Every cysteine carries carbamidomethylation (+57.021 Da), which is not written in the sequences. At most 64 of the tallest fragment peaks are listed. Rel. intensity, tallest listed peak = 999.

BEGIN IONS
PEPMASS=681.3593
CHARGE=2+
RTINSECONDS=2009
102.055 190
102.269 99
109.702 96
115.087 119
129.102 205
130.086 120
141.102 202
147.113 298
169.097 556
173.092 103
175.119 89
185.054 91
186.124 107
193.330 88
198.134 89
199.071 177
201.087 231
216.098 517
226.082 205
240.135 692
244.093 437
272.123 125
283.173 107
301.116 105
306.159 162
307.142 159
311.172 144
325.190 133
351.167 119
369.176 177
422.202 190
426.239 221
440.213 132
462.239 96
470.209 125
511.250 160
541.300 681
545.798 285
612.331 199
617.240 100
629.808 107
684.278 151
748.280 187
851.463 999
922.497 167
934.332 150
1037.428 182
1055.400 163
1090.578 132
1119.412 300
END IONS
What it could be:
1. EAAPAAPAAAPPAEK (99%)
Modifications: none; Chemical formula: C60H96N16O20; Backbone bonds with an ion: 8 of 14; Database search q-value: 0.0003; Peptide ends: one end was not made by the enzyme
Ions assigned: 102.055 is a1; 129.102 is y1-H2O; 130.086 is y1-NH3; 141.102 is AP-CO internal; 147.113 is y1; 169.097 is AP internal; 173.092 is a2; 201.087 is b2; 240.135 is AAP internal; 272.123 is b3; 311.172 is AAPA internal; 351.167 is b4-H2O; 369.176 is b4; 422.202 is b5-H2O; 426.239 is y9²⁺; 440.213 is b5; 511.250 is b6; 541.300 is y5; 545.798 is y12²⁺; 612.331 is y6; 851.463 is y9; 922.497 is y10; 1090.578 is y12

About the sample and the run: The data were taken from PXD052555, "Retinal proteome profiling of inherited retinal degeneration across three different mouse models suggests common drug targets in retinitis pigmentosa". The sample material stems from Mus musculus. The peptides come from proteins digested with trypsin. For these measurements the instrument was Q Exactive and fragmentation was done by HCD.